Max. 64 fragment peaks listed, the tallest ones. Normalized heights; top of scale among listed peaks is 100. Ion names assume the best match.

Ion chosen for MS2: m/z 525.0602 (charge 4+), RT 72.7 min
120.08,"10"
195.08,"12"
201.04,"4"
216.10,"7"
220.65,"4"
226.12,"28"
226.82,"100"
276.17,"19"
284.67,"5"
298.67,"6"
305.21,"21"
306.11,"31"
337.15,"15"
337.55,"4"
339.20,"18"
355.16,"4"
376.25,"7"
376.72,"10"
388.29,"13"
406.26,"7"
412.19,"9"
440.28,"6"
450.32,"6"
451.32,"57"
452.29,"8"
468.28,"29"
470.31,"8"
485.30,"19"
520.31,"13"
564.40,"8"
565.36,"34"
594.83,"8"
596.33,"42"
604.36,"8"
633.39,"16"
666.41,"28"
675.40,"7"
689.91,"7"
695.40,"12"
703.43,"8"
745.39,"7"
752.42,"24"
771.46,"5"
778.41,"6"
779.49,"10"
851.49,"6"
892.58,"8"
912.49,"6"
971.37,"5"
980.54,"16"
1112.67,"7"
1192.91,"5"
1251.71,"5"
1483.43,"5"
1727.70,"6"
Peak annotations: 451.32: y1 +K[TMTpro]; 565.36: y2 +N; 666.41: y3 +T; 779.49: y4 +L; 892.58: y5 +L; 468.28: b1 +[TMTpro]-Y; 596.33: b2 +Q; 695.40: b3 +V; 752.42: b4 +G; 851.49: b5 +V; 980.54: b6 +E; 440.28: a1; 337.15: int. EPQ-H2O; 339.20: int. PQL; 355.16: int. EPQ; 452.29: int. PQLL; 305.21: intact tag
Call: [TMTpro]-YQVGVEPQLLTNK[TMTpro]
Reliability: firm
Lower-ranked matches: none
Modified residues: a TMTpro tag on the N-terminus and a TMTpro tag on K13
Calculated monoisotopic mass: 2096.2127 Da
Matched intensity: 43%
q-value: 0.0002
Protein's organism: Bdellovibrio bacteriovorus

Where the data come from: The sample derives from Bdellovibrio bacteriovorus HD100. Experimental condition: strain: HD100 and K-12 MG1655; material: cell pellet; genotype: wild type; medium: Ca/HEPES buffer. The peptides result from digestion with trypsin. The mass spectrometer used for acquisition was Orbitrap Fusion Lumos.